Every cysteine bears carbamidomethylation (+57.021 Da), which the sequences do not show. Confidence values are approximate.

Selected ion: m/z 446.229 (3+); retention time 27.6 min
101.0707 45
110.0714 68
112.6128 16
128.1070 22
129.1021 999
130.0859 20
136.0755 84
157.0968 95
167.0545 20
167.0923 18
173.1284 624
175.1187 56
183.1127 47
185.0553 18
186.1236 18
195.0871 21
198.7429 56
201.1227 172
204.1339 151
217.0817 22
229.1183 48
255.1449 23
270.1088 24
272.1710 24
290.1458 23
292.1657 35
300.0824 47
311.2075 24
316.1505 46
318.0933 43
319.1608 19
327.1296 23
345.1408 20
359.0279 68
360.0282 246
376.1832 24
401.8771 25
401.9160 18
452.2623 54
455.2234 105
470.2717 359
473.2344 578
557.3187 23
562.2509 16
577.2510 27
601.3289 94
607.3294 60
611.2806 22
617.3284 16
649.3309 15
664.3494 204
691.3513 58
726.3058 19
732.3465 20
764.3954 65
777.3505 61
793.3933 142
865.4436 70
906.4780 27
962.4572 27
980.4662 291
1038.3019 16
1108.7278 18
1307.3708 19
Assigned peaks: 204.1339 is y2 +GK; 319.1608 is y3 +D; 376.1832 is y4 +G; 473.2344 is y5 +P; 601.3289 is y6 +K; 764.3954 is y7 +Y; 865.4436 is y8 +T; 980.4662 is y9 +D; 157.0968 is b2 +GV; 130.0859 is y1-NH3; 186.1236 is y2-H2O; 455.2234 is y5-H2O; 292.1657 is y6-H2O(2+); 962.4572 is y9-H2O; 129.1021 is a2; 173.1284 is VT-CO internal; 183.1127 is VT-H2O internal; 201.1227 is VT internal; 217.0817 is DT internal; 270.1088 is PGD internal; 327.1296 is PGDG internal; 136.0755 is imm(Y)
Proposed peptide: GVTVDTYKPGDGK 0.99
Modifications: none; Chemical formula: C58H93N15O21; Theoretical neutral mass: 1335.6670 Da; Backbone bonds with an ion: 9 of 12; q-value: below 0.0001; Neutral mass: 1335.665 Da
Likely also present: IDSDLEGHPTPR, 3+, precursor 446.22. Ions: 175.1187 is y1; 229.1183 is b2; 272.1710 is y2; 316.1505 is b3; 470.2717 is y4; 607.3294 is y5; 664.3494 is y6; 793.3933 is y7; 906.4780 is y8

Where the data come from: The sample was sourced from Schistosoma mansoni. Sample details: material: esophageal fragment of adult worm; time: adult, 45 days after mouse infection. The proteins underwent trypsin digestion. Which instrument? Q Exactive HF.